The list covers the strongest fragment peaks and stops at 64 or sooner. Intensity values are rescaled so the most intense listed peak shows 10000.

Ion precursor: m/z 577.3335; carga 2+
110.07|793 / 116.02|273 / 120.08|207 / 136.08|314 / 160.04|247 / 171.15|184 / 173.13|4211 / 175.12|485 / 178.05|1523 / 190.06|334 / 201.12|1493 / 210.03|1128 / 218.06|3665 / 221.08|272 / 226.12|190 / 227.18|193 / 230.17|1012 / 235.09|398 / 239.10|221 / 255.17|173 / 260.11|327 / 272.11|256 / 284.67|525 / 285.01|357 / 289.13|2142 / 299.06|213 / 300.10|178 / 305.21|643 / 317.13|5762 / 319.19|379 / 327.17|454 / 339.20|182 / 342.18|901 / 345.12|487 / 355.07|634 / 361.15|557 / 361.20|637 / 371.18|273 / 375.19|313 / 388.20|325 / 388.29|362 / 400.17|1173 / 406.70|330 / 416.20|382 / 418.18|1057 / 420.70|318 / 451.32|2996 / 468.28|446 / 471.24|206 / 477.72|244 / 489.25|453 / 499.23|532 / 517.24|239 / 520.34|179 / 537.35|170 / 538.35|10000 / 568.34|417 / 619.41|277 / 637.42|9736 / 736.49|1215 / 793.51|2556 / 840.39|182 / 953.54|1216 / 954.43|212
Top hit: TVC(cam)GVVSK(tmtpro) (confidence 99%)
Monoisotopic mass: 1152.6497 Da
Mass error: +2.3 ppm
Bonds covered: 6 of 7
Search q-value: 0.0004
Protein match: Hexokinase-1 (Hk1, P17710)
Neutral mass: 1152.652 Da
Residues the ladder does not order: T1-V2
Assigned peaks:
mz,ion
173.13,a2
190.06,internal C(cam)G-CO
201.12,b2
218.06,internal C(cam)G
260.11,internal VC(cam)
305.21,intact tag
317.13,internal VC(cam)G
361.15,b3
400.17,b4-H2O
416.20,internal VC(cam)GV
418.18,b4
451.32,y1
489.25,a5
499.23,b5-H2O
517.24,b5
520.34,y2-H2O
538.35,y2
619.41,y3-H2O
637.42,y3
736.49,y4
793.51,y5
953.54,y6

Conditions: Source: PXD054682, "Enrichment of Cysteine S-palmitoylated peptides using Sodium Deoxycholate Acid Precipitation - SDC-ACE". Species listed for the study: Acyrthosiphon pisum and Mus musculus. Carbonate membrane enrichment, NEM blocking of free cysteines, Lys-C/trypsin digestion, TMTpro labelling, SDC acid precipitation, DTT de-palmitoylation and iodoacetamide alkylation, high-pH RP fractionation into 20 fractions; nanoLC C18, Orbitrap Exploris 480, HCD. Recorded for this sample: material: tissue membrane protein fraction (pooled TMT mix of six tissues); tmt channels: kidney, heart, brain, liver, brown adipose tissue, white adipose tissue (2 replicates each), tissue mixture; extract: SDC-ACE enriched de-palmitoylated peptides; method: TMTpro labelling, high pH RP fractionation, Orbitrap Exploris 480, HCD; fraction: high pH fraction 05. Proteolysis: trypsin. Precursor fragmentation: HCD.